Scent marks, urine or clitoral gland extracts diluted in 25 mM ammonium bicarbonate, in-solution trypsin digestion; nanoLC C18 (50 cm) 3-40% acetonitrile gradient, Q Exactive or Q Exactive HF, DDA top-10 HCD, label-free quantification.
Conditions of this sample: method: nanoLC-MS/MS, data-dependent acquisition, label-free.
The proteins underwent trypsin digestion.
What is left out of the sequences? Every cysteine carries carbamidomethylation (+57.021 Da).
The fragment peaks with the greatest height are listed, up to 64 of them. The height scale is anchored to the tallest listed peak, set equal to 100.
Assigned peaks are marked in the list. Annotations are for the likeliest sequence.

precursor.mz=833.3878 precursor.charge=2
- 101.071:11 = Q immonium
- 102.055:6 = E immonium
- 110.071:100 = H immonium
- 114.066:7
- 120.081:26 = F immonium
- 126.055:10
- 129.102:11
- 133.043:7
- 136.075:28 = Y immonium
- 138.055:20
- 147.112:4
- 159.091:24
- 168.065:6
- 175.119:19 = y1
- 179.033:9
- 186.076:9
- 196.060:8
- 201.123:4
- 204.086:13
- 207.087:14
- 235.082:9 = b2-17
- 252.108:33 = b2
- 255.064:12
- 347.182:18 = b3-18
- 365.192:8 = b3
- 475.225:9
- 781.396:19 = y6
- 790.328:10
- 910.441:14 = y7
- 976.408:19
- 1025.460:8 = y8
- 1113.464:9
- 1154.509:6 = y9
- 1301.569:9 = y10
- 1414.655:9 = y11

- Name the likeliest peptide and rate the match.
  HNLFEDEPFAQYR 0.99

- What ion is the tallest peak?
  The identity of the m/z 110.071 peak is H immonium: the immonium ion of histidine.

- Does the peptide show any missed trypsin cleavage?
  No missed cleavages.